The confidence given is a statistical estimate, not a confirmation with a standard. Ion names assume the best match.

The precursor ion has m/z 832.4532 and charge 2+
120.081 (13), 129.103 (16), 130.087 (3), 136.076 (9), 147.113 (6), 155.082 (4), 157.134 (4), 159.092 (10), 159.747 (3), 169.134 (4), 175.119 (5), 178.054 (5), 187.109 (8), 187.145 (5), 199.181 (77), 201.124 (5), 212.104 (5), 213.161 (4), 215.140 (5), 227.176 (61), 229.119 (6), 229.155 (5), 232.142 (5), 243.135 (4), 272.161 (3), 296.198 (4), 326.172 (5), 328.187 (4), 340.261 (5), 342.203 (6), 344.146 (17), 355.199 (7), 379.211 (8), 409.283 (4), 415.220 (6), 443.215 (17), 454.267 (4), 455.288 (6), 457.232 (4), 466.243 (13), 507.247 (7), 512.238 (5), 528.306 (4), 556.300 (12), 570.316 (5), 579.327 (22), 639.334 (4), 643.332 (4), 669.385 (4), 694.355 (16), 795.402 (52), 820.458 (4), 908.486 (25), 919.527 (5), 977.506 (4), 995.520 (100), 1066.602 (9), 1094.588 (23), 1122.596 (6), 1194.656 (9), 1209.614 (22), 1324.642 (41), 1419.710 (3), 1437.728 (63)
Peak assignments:
y1 +R 175.119
y2 +G 232.142
y3 +F 379.211
y4 +S 466.243
y5 +L 579.327
y6 +D 694.355
y7 +T 795.402
y8 +I 908.486
y9 +S 995.520
y10 +V 1094.588
y11 +D 1209.614
y12 +D 1324.642
y13 +L 1437.728
b2 +II 227.176
b3 +L 340.261
b4 +D 455.288
b5 +D 570.316
b6 +V 669.385
y9-H2O 977.506
y13-H2O 1419.710
a2 199.181
internal-VS 187.109
internal-IT-CO 187.145
internal-SI 201.124
internal-IT 215.140
internal-LD 229.119
internal-ILD 342.203
internal-LDD 344.146
internal-DVSI 415.220
internal-LDDV 443.215
internal-ILDD 457.232
imm. F 120.081
Likeliest peptide: IILDDVSITDLSFGR (0.99)
Modifications: none
Formula: C74H122N18O25
Theoretical neutral mass: 1662.8829 Da
Measured neutral mass: 1662.892 Da
Termini: one end was not made by the enzyme

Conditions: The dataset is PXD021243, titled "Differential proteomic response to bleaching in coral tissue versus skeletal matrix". The sample: organism: Montipora capitata; material: skeletal matrix; treatment: non-bleached. Proteins were proteolysed with trypsin. Run on Q Exactive, fragmented with HCD.